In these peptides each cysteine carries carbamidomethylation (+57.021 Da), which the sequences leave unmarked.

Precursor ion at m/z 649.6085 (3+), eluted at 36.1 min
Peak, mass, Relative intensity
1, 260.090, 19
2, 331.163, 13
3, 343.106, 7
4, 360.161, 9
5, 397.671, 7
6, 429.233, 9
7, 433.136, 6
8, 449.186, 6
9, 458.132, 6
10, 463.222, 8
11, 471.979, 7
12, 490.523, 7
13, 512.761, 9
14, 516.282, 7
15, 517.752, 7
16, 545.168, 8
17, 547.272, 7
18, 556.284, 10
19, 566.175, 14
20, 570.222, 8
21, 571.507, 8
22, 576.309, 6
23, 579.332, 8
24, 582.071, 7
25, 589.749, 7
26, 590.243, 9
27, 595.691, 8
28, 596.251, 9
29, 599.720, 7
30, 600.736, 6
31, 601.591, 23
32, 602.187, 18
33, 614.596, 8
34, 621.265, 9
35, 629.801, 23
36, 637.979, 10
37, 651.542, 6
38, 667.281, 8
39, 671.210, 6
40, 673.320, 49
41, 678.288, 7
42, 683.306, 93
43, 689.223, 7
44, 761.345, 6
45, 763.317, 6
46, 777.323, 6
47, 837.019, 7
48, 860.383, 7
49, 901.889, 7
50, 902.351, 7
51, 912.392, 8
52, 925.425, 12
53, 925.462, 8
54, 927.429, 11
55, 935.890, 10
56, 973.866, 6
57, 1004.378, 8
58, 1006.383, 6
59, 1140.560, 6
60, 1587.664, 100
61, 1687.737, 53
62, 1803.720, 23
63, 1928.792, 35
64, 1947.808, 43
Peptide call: SGDVY[+79.9663]SFSVLEPHGCGR (high, 99%)
Modified residues: phosphorylation on Y5
Cleavages seen: 8 of 16
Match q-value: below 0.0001
Protein: tRNA (guanine-N(7)-)-methyltransferase non-catalytic subunit WDR4 (WDR4, P57081)
Location: 123-139
Observed mass: 1945.804 Da
Order not fixed by the main ion series: S1-G2, V4-Y5, F7-S8, L10-E11, P12-H13, G14-R17
Fragment assignments:
260.090 → b3
397.671 → y7-18^2
429.233 → int. SVLE
449.186 → y4
458.132 → int. DVY[+79.9663]
463.222 → y8^2
512.761 → y9^2
545.168 → int. DVY[+79.9663]S
547.272 → y10-18^2
601.591 → y15^3
602.187 → b5
629.801 → y11^2
671.210 → b6-18
673.320 → y12^2
683.306 → y6
689.223 → b6
901.889 → y15^2
925.425 → y8
1004.378 → b9-18
1687.737 → y14

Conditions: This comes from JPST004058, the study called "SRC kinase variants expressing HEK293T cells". The sample was obtained from Homo sapiens. The sample: strain: HEK293T; material: cell lysate; extract: TiO2 phosphopeptide enrichment. For digestion, trypsin was used.